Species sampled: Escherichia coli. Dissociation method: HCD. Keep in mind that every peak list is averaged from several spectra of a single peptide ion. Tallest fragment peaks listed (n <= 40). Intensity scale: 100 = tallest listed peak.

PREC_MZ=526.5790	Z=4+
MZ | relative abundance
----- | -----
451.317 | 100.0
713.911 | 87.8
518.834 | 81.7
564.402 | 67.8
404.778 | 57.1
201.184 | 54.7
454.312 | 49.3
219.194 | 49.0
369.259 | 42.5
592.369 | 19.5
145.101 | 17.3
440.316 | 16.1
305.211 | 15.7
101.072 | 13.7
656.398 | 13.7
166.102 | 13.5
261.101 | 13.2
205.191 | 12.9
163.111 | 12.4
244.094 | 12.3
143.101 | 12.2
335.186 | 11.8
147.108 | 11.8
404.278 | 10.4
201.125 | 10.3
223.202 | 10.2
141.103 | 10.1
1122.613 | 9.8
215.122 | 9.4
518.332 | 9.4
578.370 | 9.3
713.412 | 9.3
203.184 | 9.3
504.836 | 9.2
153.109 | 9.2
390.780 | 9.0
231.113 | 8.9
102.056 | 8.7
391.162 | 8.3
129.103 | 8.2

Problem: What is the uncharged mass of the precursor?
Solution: (m/z − 1.00728) × 4 = 2102.287 Da.

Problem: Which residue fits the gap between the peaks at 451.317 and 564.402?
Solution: Delta = 113.085; match: leucine or isoleucine (L/I) (residue mass 113.084).

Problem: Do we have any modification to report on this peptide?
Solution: Yes, this peptide carries an iTRAQ 8-plex tag on the N-terminus, an iTRAQ 8-plex tag on K1 and an iTRAQ 8-plex tag on K10.

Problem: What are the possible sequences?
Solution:
1. (itraq8)-K(itraq8)AVEFQDILK(itraq8): secure, 99%

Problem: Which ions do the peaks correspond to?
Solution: 101.072 immonium Q, 102.056 immonium E, 244.094 QD internal, 305.211 intact tag, 369.259 b1²⁺, 391.162 FQD internal, 404.778 b2²⁺, 451.317 y1, 454.312 b3²⁺, 518.834 b4²⁺, 564.402 y2, 592.369 b5²⁺, 656.398 b6²⁺, 713.911 b7²⁺

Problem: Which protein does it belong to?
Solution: Aspartate ammonia-lyase (aspA, P0AC38), residues 177 to 186.

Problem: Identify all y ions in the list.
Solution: y1 and y2.

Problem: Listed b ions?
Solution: b1, b2, b3, b4, b5, b6 and b7.

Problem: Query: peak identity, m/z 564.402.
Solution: The peak at m/z 564.402 is assigned to y2, which represents the last 2 residues (LK), charge 1+.